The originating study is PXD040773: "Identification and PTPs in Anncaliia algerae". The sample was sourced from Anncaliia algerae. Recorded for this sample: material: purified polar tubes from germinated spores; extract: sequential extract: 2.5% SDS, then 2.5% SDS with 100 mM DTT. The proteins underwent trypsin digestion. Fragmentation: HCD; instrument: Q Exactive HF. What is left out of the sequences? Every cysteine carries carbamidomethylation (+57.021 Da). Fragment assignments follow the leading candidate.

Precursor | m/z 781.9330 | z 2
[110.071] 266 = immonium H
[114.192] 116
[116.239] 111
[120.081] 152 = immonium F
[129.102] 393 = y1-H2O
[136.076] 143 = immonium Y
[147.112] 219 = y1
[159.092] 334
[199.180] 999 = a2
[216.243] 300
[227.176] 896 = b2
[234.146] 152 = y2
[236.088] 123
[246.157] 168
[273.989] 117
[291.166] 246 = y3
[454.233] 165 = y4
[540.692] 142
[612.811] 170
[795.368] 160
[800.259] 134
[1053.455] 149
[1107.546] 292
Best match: IILFGEHSVLYGSK
How sure: highly likely, 90%
PTMs: none | Molecular formula: C74H115N17O20 | Share of listed intensity explained: 61% | Backbone bonds with an ion: 5 of 13 | Organism: Anncaliia algerae | Neutral mass: 1561.851 Da